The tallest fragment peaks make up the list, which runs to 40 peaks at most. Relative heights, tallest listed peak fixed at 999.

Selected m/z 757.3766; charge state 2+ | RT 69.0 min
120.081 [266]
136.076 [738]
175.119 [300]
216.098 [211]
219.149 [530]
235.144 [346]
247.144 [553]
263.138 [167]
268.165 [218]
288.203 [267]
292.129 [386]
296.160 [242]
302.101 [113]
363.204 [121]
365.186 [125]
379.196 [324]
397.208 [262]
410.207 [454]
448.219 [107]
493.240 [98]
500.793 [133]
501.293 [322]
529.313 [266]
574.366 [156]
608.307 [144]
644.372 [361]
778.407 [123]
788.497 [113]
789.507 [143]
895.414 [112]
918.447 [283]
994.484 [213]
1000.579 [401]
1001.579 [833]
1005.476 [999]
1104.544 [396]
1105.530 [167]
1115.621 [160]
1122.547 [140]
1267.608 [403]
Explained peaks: Imm-F = 120.081 | Imm-Y = 136.076 | y1 = 175.119 | a2 = 219.149 | int(VY-CO) = 235.144 | b2 = 247.144 | int(VY) = 263.138 | b3 = 410.207 | y5-H2O = 529.313 | y6 = 644.372 | y8 = 918.447 | y9 = 1005.476 | y10 = 1104.544 | y11 = 1267.608
Putative peptide: FVYVSC[Carbamidomethyl]NPSTLAR, 99%
PTMs: carbamidomethylation on C6
Chemical formula: C67H104N18O20S
Theoretical neutral mass: 1512.7395 Da
Precursor error: -0.6 ppm
Share of listed intensity explained: 52%
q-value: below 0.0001
Protein match: 23S rRNA (Uracil-5-)-methyltransferase RumA (BSQ49_08820, A0A3S6QRC2)
Protein positions: 417-429
Organism: Liquorilactobacillus hordei
Observed mass: 1512.739 Da
Residues the ladder does not order: F1-V2, C6-N7, P8-A12

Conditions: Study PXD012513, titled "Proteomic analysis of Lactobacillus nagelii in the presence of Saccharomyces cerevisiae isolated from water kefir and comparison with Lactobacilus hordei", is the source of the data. Sample conditions: organism: Liquorilactobacillus hordei; strain: TMW 1.1822; material: whole culture cells; treatment: none (single culture); time: 10 hour; medium: water kefir medium. Peptides were generated by digestion with trypsin. Spectra were recorded on Q Exactive HF using HCD fragmentation.